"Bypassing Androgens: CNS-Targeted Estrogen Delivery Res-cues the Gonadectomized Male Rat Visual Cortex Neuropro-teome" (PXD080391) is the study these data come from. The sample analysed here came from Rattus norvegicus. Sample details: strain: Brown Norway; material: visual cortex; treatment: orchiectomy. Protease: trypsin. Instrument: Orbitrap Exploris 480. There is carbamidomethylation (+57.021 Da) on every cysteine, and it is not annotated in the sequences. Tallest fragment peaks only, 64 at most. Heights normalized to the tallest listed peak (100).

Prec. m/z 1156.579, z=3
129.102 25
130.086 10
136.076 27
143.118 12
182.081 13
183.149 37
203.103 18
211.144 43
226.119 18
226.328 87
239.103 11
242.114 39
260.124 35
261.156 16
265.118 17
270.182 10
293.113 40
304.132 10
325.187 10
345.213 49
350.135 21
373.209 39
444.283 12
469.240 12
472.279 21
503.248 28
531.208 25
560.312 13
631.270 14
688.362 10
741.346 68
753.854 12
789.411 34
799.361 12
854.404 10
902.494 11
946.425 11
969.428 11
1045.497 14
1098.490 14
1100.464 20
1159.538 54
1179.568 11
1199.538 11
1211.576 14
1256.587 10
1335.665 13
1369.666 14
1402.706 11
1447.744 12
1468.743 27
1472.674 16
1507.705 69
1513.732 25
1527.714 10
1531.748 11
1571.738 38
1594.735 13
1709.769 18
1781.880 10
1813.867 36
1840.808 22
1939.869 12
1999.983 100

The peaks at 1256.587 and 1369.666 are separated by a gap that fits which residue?
Subtraction gives 113.079, which matches the residue mass of leucine or isoleucine (L/I) (113.084).

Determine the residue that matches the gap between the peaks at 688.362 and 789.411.
The peaks are 101.049 apart, matching threonine (T) with residue mass 101.048.

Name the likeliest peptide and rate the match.
DSENKGPAFVNPLVPENKEEEELITQGELNK
Assignment confidence: 99%

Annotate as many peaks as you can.
y1-H2O 129.102 | y1-NH3 130.086 | GPA internal 226.119 | y2 261.156 | NPL internal 325.187 | PENK internal 469.240 | b6 631.270 | y6 688.362 | y7 789.411 | b8 799.361 | y8 902.494 | b9 946.425 | b10 1045.497 | b11 1159.538 | b12 1256.587 | b13 1369.666 | y12 1402.706 | y26++ 1447.744 | b14 1468.743 | y13-H2O 1513.732 | y13 1531.748 | y17 1999.983

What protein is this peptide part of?
Acyl-CoA thioesterase 9 (Acot9, F7ETS0), residues 213 to 243.

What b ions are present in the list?
b6, b8, b9, b10, b11, b12, b13 and b14.

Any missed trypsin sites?
The number of missed sites is 2: after K5 and K18.

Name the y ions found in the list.
y2, y6, y7, y8, y12, y13, y17 and y26.